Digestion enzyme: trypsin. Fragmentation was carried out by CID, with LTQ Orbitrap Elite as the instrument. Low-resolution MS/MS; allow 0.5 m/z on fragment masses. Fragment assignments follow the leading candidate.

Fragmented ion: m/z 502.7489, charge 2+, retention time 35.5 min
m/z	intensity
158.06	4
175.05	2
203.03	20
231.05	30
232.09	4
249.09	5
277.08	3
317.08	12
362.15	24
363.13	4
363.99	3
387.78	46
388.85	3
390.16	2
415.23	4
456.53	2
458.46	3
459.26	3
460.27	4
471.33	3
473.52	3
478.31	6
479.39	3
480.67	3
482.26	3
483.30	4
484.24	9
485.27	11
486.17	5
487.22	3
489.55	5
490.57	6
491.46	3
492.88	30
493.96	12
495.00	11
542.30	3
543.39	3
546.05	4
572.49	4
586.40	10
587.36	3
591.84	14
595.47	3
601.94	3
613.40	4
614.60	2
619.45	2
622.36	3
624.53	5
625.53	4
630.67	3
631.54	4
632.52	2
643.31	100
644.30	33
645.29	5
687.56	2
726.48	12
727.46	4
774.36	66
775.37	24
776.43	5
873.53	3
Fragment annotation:
643.31: y6
774.36: y7
387.78: y7++
873.53: y8
231.05: b2
362.15: b3
459.26: b4
471.33: y4-H2O
203.03: a2
363.13: b3 M+1
644.30: y6 M+1
775.37: y7 M+1
Proposed peptide: MVMPGDNIK, probability 0.99
Error: +0.2 ppm; Matched intensity: 57%; Bond coverage: 4 of 8; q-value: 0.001; Precursor neutral mass: 1003.483 Da